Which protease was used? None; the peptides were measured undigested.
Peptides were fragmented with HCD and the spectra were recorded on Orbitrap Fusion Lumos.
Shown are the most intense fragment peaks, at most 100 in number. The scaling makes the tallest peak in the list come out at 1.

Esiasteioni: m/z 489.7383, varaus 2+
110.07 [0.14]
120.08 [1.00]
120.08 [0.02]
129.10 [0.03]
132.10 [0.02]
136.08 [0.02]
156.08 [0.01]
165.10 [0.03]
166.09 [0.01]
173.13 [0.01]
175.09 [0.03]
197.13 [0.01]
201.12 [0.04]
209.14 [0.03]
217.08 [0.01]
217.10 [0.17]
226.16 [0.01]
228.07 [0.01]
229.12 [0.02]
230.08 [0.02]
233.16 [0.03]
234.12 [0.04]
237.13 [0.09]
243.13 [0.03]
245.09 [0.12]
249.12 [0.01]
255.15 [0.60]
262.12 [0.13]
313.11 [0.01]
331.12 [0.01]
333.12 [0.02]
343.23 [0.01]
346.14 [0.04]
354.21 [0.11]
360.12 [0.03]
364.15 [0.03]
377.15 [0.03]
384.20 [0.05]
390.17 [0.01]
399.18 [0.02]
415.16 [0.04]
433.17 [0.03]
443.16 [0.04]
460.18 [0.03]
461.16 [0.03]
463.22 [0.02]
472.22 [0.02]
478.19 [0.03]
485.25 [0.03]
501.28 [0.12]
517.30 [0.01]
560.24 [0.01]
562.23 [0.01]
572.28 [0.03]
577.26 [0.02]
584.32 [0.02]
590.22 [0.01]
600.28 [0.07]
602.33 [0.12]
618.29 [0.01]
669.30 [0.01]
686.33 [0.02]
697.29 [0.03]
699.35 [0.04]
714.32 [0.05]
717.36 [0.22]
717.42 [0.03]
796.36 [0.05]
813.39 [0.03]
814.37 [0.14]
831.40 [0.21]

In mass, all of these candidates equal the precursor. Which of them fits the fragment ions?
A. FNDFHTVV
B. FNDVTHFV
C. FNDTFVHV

Best fit: C
The b and y ion matches total 5 for A, 7 for B and 9 for C.

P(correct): 0.99
Peak annotations:
imm. H: 110.07
imm. F: 120.08
int DT: 217.08
int ND: 230.08
a2: 234.12
y2-H2O: 237.13
b2-NH3: 245.09
int TF: 249.12
y2: 255.15
b2: 262.12
int NDT-H2O: 313.11
int NDT: 331.12
int DTF-H2O: 346.14
y3: 354.21
b3-NH3: 360.12
int DTF: 364.15
b3: 377.15
int FVH: 384.20
b4-H2O: 460.18
b4-NH3: 461.16
int DTFV: 463.22
b4: 478.19
int TFVH: 485.25
y4: 501.28
y5-H2O: 584.32
y5: 602.33
y6-H2O: 699.35
y6: 717.36
y7-H2O: 813.39
y7-NH3: 814.37
y7: 831.40